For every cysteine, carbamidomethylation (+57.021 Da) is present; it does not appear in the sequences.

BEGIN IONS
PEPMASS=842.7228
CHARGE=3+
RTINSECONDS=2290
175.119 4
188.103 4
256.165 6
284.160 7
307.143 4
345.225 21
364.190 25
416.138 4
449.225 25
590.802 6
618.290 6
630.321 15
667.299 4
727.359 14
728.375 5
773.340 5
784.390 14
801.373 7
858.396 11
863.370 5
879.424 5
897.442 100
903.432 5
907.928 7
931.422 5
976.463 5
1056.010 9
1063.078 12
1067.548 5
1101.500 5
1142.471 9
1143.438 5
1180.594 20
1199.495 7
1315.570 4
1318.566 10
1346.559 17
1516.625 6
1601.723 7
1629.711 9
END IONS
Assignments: 175.119 = y1 +R; 345.225 = y3 +GI; 630.321 = y6 +P[+15.9949]GD; 364.190 = y7(2+) +P; 784.390 = y8 +G; 897.442 = y9 +P[+15.9949]; 449.225 = y9(2+); 1067.548 = y11 +GL; 1180.594 = y12 +P[+15.9949]; 590.802 = y12(2+); 1056.010 = y21(2+); 416.138 = b5; 1142.471 = b12; 1199.495 = b13 +G; 1346.559 = b14 +F; 1516.625 = b16 +P[+15.9949]G; 1629.711 = b17 +L; 879.424 = y9-H2O; 863.370 = b18-NH3(2+); 1318.566 = a14; 1601.723 = a17; 284.160 = internal-P[+15.9949]GL
Call: GDDGAP[+15.9949]GRDGLDGFP[+15.9949]GLP[+15.9949]GPP[+15.9949]GDGIR
Posterior probability: 35%
Alternatives: something unlisted [65%]
Neutral mass: 2525.147 Da

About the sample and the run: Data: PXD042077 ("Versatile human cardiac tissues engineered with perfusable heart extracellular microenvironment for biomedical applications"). The analysed material came from Sus scrofa domesticus. Conditions of this sample: material: decellularized heart extracellular matrix hydrogel. Digestion: trypsin. Instrument = Q Exactive HF; fragmentation = HCD.